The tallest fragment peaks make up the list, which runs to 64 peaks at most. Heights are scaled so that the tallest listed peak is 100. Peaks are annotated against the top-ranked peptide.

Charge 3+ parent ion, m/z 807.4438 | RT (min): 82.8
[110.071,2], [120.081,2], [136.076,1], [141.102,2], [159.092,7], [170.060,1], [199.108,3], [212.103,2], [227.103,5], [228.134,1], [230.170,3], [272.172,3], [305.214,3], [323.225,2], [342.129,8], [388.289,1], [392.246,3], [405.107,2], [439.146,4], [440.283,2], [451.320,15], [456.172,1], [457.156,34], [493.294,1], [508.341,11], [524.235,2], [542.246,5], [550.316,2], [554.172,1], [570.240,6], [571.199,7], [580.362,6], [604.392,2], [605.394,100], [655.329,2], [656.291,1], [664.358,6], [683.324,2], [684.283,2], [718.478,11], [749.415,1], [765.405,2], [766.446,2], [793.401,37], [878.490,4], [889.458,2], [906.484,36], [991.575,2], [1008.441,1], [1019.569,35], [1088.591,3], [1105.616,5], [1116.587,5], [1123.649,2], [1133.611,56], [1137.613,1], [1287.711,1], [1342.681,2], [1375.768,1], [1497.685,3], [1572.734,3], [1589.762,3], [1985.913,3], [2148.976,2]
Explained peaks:
| m/z | ion |
|---|---|
| 199.108 | PE-CO internal |
| 212.103 | NP internal |
| 227.103 | PE internal |
| 228.134 | LN internal |
| 305.214 | intact tag |
| 342.129 | PED internal |
| 392.246 | b1 |
| 451.320 | y1 |
| 456.172 | NPED internal |
| 457.156 | PEDD internal |
| 493.294 | b2 |
| 508.341 | y2 |
| 550.316 | b3 |
| 570.240 | PEDDL internal |
| 605.394 | y3 |
| 664.358 | b4 |
| 683.324 | PEDDLL internal |
| 718.478 | y4 |
| 749.415 | y11-NH3(2+) |
| 765.405 | a5 |
| 793.401 | b5 |
| 878.490 | a6 |
| 889.458 | b6-NH3 |
| 906.484 | b6 |
| 991.575 | a7 |
| 1019.569 | b7 |
| 1105.616 | a8 |
| 1116.587 | b8-NH3 |
| 1133.611 | b8 |
| 1287.711 | y9 |
| 1342.681 | b10-NH3 |
| 1572.734 | b12-NH3 |
| 1589.762 | b12 |
Suggested sequence: (tmtpro)-STGNELLNPEDDLLPGK(tmtpro) (near certain, 99%)
Mods: a TMTpro tag on the N-terminus and a TMTpro tag on K17
Formula: C93[13C]14H176N22[15N]4O36
Precursor error: +0.2 ppm
Share of listed intensity explained: 84%
Cleavages seen: 13 of 16
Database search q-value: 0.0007
Precursor neutral mass: 2419.310 Da

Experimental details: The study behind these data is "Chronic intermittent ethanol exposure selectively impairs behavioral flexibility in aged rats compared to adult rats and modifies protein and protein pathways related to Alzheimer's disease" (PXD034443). Source organism: Rattus norvegicus. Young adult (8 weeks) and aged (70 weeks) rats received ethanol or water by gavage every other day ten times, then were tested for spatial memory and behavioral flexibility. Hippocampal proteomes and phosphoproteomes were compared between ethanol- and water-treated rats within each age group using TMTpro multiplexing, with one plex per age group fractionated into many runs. Recorded for this sample: material: hippocampus; time: young adult (8 weeks old at start); tmt mix: ethanol gavage and water gavage rats; fraction: 18. Protease for the digest: trypsin. Note that the instrument was Q Exactive HF.